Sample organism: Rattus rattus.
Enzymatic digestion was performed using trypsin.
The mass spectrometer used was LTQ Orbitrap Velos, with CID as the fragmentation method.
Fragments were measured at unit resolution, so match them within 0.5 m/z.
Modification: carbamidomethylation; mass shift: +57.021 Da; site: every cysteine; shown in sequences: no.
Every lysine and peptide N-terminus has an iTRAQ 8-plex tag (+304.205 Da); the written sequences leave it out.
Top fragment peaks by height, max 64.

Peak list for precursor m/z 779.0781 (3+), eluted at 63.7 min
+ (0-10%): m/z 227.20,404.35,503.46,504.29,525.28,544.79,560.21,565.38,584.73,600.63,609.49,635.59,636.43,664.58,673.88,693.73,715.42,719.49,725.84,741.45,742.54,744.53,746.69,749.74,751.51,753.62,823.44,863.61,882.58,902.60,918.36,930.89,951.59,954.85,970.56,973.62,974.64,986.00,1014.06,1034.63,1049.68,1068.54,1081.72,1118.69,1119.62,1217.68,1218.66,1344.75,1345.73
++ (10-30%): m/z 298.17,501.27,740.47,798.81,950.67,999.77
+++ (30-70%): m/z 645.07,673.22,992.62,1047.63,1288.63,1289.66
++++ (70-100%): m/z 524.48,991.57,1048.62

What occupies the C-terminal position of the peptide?
Arginine (R)

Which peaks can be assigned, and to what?
y3 501.27; y6 740.47; y8 950.67; y9 1047.63; y9^2+ 524.48; y10 1118.69; y12 1344.75; y12^2+ 673.22; b1 404.35; b2 503.46; b4 719.49; b6 863.61; b7 991.57; b9 1217.68; b9^2+ 609.49; b10 1288.63; b10^2+ 645.07; b11^2+ 693.73; b13^2+ 798.81; b15^2+ 882.58; b17^2+ 999.77; b7-H2O 973.62; y6 M+1 741.45; y8 M+1 951.59; b7 M+1 992.62; b9 M+1 1218.66; b10 M+1 1289.66; y12 M+1 1345.73

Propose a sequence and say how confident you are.
1) VVDTGSQPEAPPLPAAYYR [99%]

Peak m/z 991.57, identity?
Identity of m/z 991.57: b7 - the first 7 residues (VVDTGSQ), charge 1+.